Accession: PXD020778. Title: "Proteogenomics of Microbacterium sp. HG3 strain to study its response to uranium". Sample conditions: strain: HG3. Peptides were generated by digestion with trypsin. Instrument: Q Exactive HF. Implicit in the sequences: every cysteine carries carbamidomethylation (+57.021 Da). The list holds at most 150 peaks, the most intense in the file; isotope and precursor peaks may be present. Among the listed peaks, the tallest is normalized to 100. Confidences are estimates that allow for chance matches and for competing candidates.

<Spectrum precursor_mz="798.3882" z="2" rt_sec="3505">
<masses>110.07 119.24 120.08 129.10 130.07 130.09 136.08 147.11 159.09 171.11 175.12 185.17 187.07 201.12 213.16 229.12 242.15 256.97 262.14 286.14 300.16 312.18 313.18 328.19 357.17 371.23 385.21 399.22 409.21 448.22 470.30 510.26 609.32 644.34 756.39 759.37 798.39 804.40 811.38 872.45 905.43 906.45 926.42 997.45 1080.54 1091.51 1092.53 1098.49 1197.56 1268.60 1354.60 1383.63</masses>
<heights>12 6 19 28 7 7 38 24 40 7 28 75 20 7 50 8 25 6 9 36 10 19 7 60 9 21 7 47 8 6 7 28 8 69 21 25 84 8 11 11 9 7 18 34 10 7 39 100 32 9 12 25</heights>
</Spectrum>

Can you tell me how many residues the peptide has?
15 residues long.

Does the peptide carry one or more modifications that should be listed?
No modifications to list.

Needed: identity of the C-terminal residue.
K, lysine.

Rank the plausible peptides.
VLDAVTADSDVTFDK
Assignment confidence: 90%
Next best: none

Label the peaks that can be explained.
m/z 120.08: immonium F
m/z 129.10: y1-H2O
m/z 130.09: y1-NH3
m/z 147.11: y1
m/z 171.11: int(AV)
m/z 185.17: a2
m/z 187.07: int(DA)
m/z 201.12: int(VT)
m/z 213.16: b2
m/z 229.12: int(LD)
m/z 262.14: y2
m/z 286.14: int(DAV)
m/z 300.16: int(LDA)
m/z 328.19: b3
m/z 371.23: a4
m/z 399.22: b4
m/z 409.21: y3
m/z 510.26: y4
m/z 609.32: y5
m/z 798.39: parent(2+)
m/z 811.38: y7
m/z 926.42: y8
m/z 997.45: y9
m/z 1098.49: y10
m/z 1197.56: y11
m/z 1268.60: y12
m/z 1383.63: y13

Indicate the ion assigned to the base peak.
You are looking at y10 at m/z 1098.49, which corresponds to the last 10 residues (TADSDVTFDK), charge 1+.